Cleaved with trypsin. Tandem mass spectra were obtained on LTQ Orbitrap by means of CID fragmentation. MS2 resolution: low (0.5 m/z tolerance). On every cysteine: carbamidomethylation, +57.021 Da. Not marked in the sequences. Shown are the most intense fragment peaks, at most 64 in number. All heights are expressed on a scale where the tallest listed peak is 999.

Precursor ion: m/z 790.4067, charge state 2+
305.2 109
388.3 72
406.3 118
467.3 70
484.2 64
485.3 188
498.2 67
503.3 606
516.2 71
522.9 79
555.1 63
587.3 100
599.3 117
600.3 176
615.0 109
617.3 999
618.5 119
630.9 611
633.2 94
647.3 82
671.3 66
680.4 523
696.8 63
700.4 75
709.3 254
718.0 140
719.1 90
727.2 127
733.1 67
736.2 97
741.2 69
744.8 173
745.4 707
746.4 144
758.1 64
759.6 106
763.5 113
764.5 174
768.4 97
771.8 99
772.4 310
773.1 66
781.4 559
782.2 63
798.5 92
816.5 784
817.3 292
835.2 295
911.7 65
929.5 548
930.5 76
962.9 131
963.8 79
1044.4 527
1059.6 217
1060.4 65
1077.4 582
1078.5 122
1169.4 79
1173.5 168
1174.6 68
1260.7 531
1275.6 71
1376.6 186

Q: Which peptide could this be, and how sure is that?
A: GYVSEDLAKNPTTGK (99%)

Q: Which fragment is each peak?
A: 305.2 y3+ +TGK, 406.3 y4+ +T, 503.3 y5+ +P, 617.3 y6+ +N, 745.4 y7+ +K, 816.5 y8+ +A, 929.5 y9+ +L, 1044.4 y10+ +D, 522.9 y10++, 1173.5 y11+ +E, 587.3 y11++, 1260.7 y12+ +S, 630.9 y12++, 680.4 y13++ +V, 764.5 b7+, 835.2 b8+ +A, 1077.4 b10+ +KN, 1275.6 b12+ +PT, 1376.6 b13+ +T, 388.3 y4-H2O+, 485.3 y5-H2O+, 599.3 y6-H2O+, 600.3 y6-NH3+, 911.7 y9-H2O+, 671.3 y13-H2O++, 633.2 b6-H2O+, 1059.6 b10-H2O+, 781.4 p-H2O++, 618.5 y6+ isotope, 746.4 y7+ isotope, 930.5 y9+ isotope, 1078.5 b10+ isotope